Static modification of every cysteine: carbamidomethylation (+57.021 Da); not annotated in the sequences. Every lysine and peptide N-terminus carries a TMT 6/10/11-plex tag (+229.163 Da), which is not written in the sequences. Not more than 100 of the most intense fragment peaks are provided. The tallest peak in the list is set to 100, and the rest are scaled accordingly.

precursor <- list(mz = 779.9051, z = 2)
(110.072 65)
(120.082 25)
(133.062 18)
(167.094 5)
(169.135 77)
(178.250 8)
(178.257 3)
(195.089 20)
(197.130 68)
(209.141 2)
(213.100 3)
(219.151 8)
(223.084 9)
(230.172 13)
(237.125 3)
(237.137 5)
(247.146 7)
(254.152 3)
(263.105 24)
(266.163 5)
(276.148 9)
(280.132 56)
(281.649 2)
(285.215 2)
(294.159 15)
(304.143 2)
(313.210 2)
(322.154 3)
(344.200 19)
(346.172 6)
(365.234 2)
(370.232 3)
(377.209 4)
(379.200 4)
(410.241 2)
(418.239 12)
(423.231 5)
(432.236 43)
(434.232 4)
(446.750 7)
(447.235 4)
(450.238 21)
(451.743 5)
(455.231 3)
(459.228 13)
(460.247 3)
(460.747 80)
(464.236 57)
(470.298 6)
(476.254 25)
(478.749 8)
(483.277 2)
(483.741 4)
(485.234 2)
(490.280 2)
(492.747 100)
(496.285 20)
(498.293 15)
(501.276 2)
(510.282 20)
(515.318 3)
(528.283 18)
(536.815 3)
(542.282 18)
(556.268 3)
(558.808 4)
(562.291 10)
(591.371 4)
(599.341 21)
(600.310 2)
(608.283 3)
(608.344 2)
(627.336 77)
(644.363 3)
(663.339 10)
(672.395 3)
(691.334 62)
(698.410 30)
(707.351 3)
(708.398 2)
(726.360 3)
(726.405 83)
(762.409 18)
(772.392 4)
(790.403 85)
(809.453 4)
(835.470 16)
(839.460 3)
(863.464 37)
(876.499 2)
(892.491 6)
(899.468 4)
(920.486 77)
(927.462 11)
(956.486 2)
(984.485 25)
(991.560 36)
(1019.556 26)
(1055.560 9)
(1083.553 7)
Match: M(+15.99)GQEVHGVPVFN (0.99)
Monoisotopic mass: 1557.7813 Da
Precursor error: +9.2 ppm
Source protein: CoA-binding domain protein (Dhaf_3087, B8G049)
Protein positions: 44-55
Neutral mass: 1557.796 Da
Specificity: one end was not made by the enzyme
Order taken from the database: none
Assigned peaks: imm H = 110.07; imm F = 120.08; y1 = 133.06; cleaved tag = 230.17; int(GVP) = 254.15; y2-NH3 = 263.11; y2 = 280.13; int(VHG) = 294.16; int(PVF) = 344.20; b2-CH4SO = 370.23; b1 = 377.21; y3 = 379.20; b2 = 434.23; b6-H2O++ = 455.23; y4-NH3 = 459.23; b6++ = 464.24; y4 = 476.25; b7-H2O++ = 483.74; b7++ = 492.75; b3-CH4SO = 498.29; b8++ = 542.28; b3 = 562.29; b4-CH4SO = 627.34; a4 = 663.34; b4 = 691.33; b5-CH4SO = 726.41; a5 = 762.41; b5-H2O = 772.39; b5 = 790.40; b6-CH4SO = 863.46; a6 = 899.47; b7-CH4SO = 920.49; b6 = 927.46; a7 = 956.49; b7 = 984.49; b8-CH4SO = 1019.56; a8 = 1055.56; b8 = 1083.55

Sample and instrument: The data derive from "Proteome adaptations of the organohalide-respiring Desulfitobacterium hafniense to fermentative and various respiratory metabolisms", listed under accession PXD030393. Derived from Desulfitobacterium hafniense DCB-2. Recorded for this sample: strain: DCB-2; material: cells; extract: OFF-Gel peptide fraction; fraction: 04. Enzyme used for proteolysis: trypsin. Recorded with HCD fragmentation (instrument: Orbitrap Fusion Lumos).